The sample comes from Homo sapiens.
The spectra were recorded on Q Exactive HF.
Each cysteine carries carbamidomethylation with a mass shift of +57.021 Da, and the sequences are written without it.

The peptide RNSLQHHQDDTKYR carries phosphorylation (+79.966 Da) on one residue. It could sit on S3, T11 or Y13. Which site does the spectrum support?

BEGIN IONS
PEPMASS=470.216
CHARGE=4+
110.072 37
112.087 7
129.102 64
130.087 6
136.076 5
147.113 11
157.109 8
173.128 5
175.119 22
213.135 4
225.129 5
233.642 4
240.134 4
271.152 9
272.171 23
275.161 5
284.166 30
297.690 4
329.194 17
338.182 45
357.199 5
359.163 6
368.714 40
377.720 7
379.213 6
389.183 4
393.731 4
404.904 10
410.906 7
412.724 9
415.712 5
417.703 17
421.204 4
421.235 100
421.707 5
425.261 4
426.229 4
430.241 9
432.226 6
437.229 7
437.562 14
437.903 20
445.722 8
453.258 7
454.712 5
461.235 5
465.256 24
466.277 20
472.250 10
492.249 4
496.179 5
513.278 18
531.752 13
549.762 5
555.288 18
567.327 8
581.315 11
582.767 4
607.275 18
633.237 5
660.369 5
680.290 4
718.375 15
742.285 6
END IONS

It is S3, and not T11, that fits y4 2+ at 284.166, y8 2+ at 531.752 and y4 at 567.327. Compatible with y4 2+ at 284.166, y2 at 338.182 and y3 at 466.277: S3. Not compatible: Y13. site: S3 | peptide: RNS[+79.9663]LQHHQDDTKYR.

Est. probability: 99%
Annotation: imm(H) 110.07; imm(R-NH3) 112.09; y1-H2O 157.11; y1 175.12; y3-NH3 2+ 225.13; y3 2+ 233.64; b2 271.15; y4-H2O 2+ 275.16; y4 2+ 284.17; y2 338.18; int LQH 379.21; parent-H3PO4 4+ 445.72; b4-H3PO4 453.26; y7-NH3 2+ 454.71; y3 466.28; b8-H3PO4 2+ 492.25; int HQDD 496.18; y8 2+ 531.75; b9-H3PO4 2+ 549.76; y4 567.33; b5-H3PO4 581.32; b10-H3PO4 2+ 607.28; b6-H3PO4 718.38